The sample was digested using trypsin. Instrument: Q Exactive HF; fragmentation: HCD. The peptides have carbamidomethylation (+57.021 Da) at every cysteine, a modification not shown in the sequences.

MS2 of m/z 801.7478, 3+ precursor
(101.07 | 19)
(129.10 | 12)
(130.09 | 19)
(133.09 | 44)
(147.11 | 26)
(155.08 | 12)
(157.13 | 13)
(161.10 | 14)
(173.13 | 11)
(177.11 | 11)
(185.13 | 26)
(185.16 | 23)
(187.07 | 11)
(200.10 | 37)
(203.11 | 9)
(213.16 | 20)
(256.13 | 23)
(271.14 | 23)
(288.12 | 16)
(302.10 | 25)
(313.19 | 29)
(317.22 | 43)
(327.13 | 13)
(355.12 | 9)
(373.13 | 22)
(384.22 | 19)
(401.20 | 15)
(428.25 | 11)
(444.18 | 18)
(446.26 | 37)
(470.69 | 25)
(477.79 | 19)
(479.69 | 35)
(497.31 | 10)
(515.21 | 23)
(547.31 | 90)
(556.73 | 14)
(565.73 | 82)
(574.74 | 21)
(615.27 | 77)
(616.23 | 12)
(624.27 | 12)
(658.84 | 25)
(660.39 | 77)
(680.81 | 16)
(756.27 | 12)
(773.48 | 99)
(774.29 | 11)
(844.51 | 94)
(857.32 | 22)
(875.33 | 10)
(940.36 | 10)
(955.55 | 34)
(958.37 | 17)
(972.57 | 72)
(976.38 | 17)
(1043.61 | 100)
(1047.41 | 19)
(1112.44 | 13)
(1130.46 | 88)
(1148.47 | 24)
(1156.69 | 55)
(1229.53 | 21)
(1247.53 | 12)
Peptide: AN[+0.9840]DAAGDGTTTATVLAQAIITEGLK [98%]
Mods: deamidation on N2 | Chemical formula: C101H171N27O40 | Monoisotopic mass: 2402.2177 Da | Precursor mass error: +1.6 ppm | Matched intensity: 73% | Bonds covered: 19 of 24 | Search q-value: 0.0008 | Order not shown by the fragments: A1-N2, G6-T9, G23-L24
Annotation:
(101.07 | 19) "Imm-Q"
(129.10 | 12) "y1-H2O"
(130.09 | 19) "y1-NH3"
(133.09 | 44) "unknown"
(147.11 | 26) "y1"
(155.08 | 12) "unknown"
(157.13 | 13) "int. LA-CO"
(161.10 | 14) "unknown"
(173.13 | 11) "unknown"
(177.11 | 11) "unknown"
(185.13 | 26) "int. LA"
(185.16 | 23) "int. VL-CO"
(187.07 | 11) "b2"
(200.10 | 37) "int. AQ"
(203.11 | 9) "unknown"
(213.16 | 20) "int. VL"
(256.13 | 23) "unknown"
(271.14 | 23) "int. AQA"
(288.12 | 16) "int. TEG"
(302.10 | 25) "b3"
(313.19 | 29) "int. LAQ"
(317.22 | 43) "y3"
(327.13 | 13) "unknown"
(355.12 | 9) "b4-H2O"
(373.13 | 22) "b4"
(384.22 | 19) "int. LAQA"
(401.20 | 15) "int. ITEG"
(428.25 | 11) "y4-H2O"
(444.18 | 18) "b5"
(446.26 | 37) "y4"
(470.69 | 25) "unknown"
(477.79 | 19) "y9-H2O^2+"
(479.69 | 35) "unknown"
(497.31 | 10) "unknown"
(515.21 | 23) "unknown"
(547.31 | 90) "y5"
(556.73 | 14) "unknown"
(565.73 | 82) "unknown"
(574.74 | 21) "unknown"
(615.27 | 77) "unknown"
(616.23 | 12) "unknown"
(624.27 | 12) "unknown"
(658.84 | 25) "unknown"
(660.39 | 77) "y6"
(680.81 | 16) "unknown"
(756.27 | 12) "b9-H2O"
(773.48 | 99) "y7"
(774.29 | 11) "b9"
(844.51 | 94) "y8"
(857.32 | 22) "b10-H2O"
(875.33 | 10) "b10"
(940.36 | 10) "unknown"
(955.55 | 34) "y9-NH3"
(958.37 | 17) "b11-H2O"
(972.57 | 72) "y9"
(976.38 | 17) "b11"
(1043.61 | 100) "y10"
(1047.41 | 19) "b12"
(1112.44 | 13) "unknown"
(1130.46 | 88) "b13-H2O"
(1148.47 | 24) "b13"
(1156.69 | 55) "y11"
(1229.53 | 21) "b14-H2O"
(1247.53 | 12) "b14"